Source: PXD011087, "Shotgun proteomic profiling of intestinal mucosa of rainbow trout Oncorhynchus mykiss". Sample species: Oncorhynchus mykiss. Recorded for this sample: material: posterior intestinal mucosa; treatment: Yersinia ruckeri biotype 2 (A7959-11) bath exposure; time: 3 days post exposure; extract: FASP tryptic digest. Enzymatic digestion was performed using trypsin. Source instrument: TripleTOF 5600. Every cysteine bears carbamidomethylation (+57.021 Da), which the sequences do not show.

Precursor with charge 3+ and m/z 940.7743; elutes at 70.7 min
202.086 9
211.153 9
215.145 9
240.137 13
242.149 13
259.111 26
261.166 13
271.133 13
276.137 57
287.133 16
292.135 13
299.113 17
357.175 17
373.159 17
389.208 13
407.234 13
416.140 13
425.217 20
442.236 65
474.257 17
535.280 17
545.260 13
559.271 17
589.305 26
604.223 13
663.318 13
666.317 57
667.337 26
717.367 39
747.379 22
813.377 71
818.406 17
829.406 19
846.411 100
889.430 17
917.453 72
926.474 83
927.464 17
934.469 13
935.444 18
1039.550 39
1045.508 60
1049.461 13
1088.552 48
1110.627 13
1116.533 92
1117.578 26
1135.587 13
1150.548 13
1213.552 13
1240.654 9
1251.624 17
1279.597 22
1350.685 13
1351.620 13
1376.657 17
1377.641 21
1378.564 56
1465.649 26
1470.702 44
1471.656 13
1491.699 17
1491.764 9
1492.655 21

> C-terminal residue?
Lysine, i.e. K.

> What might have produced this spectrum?
  RAVDFQEAQAYADDNSLLFMETSAK | 0.99

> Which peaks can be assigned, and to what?
846.411 = b7; 1116.533 = b10; 926.474 = y8; 917.453 = b8; 813.377 = y7; 442.236 = b4; 1045.508 = b9; 666.317 = y6; 1088.552 = a10; 1470.702 = y13; 717.367 = b6; 1039.550 = y9; 589.305 = b5; 1465.649 = b13; 1279.597 = b11; 425.217 = b4-NH3; 535.280 = y5; 416.140 = int ADDN; 389.208 = y4-NH3

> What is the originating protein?
small monomeric GTPase (rab5c, A0A060Y3D4), residues 142 to 166.

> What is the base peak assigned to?
The ion b7 accounts for m/z 846.411: the first 7 residues (RAVDFQE), charge 1+.